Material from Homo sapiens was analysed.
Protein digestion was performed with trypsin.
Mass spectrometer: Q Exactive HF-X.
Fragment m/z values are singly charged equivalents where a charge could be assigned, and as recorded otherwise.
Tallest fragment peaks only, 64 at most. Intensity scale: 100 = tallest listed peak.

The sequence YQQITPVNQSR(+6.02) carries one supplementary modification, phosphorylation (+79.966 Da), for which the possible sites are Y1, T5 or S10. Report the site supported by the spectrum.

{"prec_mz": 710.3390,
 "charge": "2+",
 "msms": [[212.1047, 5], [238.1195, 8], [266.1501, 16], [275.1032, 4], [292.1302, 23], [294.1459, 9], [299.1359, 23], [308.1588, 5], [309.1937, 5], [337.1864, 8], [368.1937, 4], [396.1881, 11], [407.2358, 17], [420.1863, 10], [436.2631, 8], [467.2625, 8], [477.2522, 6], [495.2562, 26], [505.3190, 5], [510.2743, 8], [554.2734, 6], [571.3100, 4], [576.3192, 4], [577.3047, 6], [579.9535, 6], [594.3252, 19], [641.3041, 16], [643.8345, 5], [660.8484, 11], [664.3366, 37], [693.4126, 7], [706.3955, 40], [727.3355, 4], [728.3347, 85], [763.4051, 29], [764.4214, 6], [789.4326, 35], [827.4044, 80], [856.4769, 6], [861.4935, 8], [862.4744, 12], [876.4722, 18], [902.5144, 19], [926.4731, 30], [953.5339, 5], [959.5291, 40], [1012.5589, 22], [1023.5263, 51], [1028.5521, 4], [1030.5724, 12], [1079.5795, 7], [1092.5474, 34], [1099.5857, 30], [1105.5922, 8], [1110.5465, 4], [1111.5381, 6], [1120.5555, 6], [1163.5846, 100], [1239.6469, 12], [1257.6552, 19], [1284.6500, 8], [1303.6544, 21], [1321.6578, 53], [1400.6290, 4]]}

With the modification at T5, the peptide reads YQQIT(+79.97)PVNQSR(+6.02). Placement on T5 fits b2 at 292.1302 and b3 at 420.1863; placement on Y1 does not. The modification must be on T5, not on S10, to fit y4 at 510.2743 and y6 at 706.3955.

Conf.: 0.99
Labelled peaks:
- 706.3955: y6
- 789.4326: y7-H3PO4
- 926.4731: b8-H3PO4
- 292.1302: b2
- 902.5144: y8-H3PO4
- 1030.5724: y9-H3PO4
- 420.1863: b3
- 510.2743: y4
- 1111.5381: y9-NH3
- 1110.5465: y9-H2O
- 275.1032: b2-NH3